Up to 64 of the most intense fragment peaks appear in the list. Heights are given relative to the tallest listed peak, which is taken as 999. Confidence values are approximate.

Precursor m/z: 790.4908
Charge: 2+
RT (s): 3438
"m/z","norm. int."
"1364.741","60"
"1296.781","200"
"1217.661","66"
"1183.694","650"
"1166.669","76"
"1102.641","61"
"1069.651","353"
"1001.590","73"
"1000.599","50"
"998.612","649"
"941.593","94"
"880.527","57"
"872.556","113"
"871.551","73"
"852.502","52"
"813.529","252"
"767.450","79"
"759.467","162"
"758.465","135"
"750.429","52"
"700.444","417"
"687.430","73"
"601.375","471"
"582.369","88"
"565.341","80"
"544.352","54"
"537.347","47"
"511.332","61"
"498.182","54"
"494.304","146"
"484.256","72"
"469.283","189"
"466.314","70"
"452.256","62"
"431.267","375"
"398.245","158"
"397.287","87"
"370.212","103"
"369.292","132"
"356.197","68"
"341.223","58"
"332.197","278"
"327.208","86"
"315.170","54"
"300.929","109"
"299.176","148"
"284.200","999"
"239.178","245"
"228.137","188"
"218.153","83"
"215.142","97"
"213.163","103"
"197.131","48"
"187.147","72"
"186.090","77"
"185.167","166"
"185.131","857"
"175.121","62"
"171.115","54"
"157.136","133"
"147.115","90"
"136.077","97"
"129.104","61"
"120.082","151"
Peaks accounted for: y1 at 147.115, y2 at 218.153, y3 at 332.197, y4 at 431.267, y5 at 544.352, y6 at 601.375, y7 at 700.444, y8 at 813.529, y9 at 941.593, y10 at 998.612, y11 at 1069.651, y12 at 1183.694, y13 at 1296.781, b2 at 185.131, b3 at 284.200, b4 at 397.287, b5 at 511.332, b6 at 582.369, b8 at 767.450, y1-H2O at 129.104, y3-NH3 at 315.170, y12-NH3 at 1166.669, b5-NH3 at 494.304, b6-NH3 at 565.341, b8-NH3 at 750.429, a2 at 157.136, a4 at 369.292, AV internal at 171.115, VI-CO internal at 185.167, NA internal at 186.090, VI internal at 213.163, IN internal at 228.137, INA internal at 299.176, VIN internal at 327.208, QIV internal at 341.223, INAG internal at 356.197, AGQI internal at 370.212, AVIN internal at 398.245
ID: IAVINAGQIVGIVNAK (confidence 99%)
Modifications: none
Molecular formula: C71H126N20O20
Calculated monoisotopic mass: 1578.9457 Da
Mass error: +13.5 ppm
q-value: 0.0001
Observed mass: 1578.967 Da
Order taken from the database: I1-A2

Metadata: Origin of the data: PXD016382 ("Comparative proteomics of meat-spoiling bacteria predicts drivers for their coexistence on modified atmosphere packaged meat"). Five meat-spoiling bacteria (Brochothrix thermosphacta and four lactic acid bacteria of the genera Carnobacterium and Leuconostoc) were grown in a meat simulation medium under constant aeration with air, 100% N2, 30% CO2/70% O2 or 30% CO2/70% N2. The study asks how oxygen and carbon dioxide reshape each species' proteome, using label-free quantitative proteomics of exponential-phase cells from triplicate cultures. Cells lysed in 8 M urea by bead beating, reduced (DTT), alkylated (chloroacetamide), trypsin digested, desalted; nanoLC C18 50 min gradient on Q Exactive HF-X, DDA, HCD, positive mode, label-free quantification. Conditions of this sample: material: bacterial cells; medium: meat simulation medium; time: exponential growth phase. Protease: trypsin. Acquisition: HCD on Q Exactive HF-X.